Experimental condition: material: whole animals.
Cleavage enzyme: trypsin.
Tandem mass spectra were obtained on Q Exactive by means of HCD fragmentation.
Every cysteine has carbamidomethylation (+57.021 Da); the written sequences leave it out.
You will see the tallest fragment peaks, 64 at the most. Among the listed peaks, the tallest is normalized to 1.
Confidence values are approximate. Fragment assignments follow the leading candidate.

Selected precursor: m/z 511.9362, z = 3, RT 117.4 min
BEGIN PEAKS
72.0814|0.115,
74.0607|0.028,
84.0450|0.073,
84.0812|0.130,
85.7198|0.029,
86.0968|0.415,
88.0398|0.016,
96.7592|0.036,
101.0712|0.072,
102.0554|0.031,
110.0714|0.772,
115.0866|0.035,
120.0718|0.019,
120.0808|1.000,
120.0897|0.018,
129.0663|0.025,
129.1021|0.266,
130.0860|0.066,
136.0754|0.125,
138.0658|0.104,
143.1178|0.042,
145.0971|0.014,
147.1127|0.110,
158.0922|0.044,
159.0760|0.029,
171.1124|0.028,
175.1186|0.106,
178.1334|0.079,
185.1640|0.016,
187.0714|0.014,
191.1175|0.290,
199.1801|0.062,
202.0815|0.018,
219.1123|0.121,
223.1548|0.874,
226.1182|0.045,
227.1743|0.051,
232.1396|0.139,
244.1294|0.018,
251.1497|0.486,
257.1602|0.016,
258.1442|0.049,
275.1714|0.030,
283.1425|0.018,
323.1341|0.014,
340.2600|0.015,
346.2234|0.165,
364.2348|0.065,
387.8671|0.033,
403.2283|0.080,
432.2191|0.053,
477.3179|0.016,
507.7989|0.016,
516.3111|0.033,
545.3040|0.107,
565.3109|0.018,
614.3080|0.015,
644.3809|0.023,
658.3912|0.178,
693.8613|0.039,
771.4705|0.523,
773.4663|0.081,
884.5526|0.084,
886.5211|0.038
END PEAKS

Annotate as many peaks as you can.
120.08 immonium F | 86.10 immonium L/I | 191.12 a2 | 129.10 y1-H2O | 84.08 immonium K-NH3 | 219.11 b2 | 147.11 y1 | 403.23 y4 | 84.05 immonium E-H2O | 101.07 immonium Q | 130.09 y1-NH3 | 258.14 y2-NH3 | 693.86 y13²⁺ | 516.31 y5 | 102.06 immonium E | 275.17 y2 | 74.06 y1²⁺ | 644.38 y6 | 565.31 y10²⁺ | 257.16 y2-H2O | 88.04 immonium D | 507.80 y9²⁺ | 614.31 y11-NH3²⁺

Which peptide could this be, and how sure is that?
1) FAADDKLEQIGAQK: 99%
Another precursor seems to contribute: HIILLAEGR (2+, m/z 511.31): 175.12 y1 | 232.14 y2 | 251.15 b2 | 364.23 b3 | 432.22 y4 | 477.32 b4 | 545.30 y5 | 658.39 y6 | 771.47 y7 | 884.55 y8